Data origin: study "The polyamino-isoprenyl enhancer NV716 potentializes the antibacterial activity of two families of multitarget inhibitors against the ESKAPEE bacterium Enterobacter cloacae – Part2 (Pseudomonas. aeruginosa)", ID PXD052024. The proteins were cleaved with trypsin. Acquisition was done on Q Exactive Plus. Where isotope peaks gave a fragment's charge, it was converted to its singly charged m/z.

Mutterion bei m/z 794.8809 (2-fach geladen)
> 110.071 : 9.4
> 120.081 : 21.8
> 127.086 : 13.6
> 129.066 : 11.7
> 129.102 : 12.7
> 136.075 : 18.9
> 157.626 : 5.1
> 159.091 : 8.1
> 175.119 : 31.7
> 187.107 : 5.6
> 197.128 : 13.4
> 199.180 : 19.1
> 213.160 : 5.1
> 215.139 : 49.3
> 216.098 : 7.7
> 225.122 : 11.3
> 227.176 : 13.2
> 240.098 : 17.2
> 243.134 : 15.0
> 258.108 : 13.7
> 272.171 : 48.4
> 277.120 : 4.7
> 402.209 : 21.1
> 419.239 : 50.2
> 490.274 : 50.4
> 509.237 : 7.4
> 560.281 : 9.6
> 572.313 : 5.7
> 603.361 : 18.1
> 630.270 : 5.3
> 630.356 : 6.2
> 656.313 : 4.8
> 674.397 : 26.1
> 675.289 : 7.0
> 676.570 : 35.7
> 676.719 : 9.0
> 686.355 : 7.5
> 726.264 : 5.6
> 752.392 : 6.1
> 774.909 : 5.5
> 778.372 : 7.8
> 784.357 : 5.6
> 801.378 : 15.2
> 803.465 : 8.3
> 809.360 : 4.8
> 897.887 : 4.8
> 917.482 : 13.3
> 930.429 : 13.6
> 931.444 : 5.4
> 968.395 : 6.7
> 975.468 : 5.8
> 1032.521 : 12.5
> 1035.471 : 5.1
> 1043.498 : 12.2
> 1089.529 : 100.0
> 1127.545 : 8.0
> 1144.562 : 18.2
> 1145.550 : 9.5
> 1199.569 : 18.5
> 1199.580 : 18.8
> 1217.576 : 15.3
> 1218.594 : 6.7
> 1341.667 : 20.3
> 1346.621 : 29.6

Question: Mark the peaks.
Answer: imm F (120.081); y1 (175.119); a2 (215.139); b2-H2O (225.122); int(EQ-H2O) (240.098); b2 (243.134); int(EQ) (258.108); y2 (272.171); y3-NH3 (402.209); y3 (419.239); y4 (490.274); y5 (603.361); y6 (674.397); y8 (917.482); b9-H2O (968.395); y10 (1089.529); y11-H2O (1199.580); y12 (1346.621)

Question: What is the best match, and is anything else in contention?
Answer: EIEQGDDQALAFPR (prob. 0.99)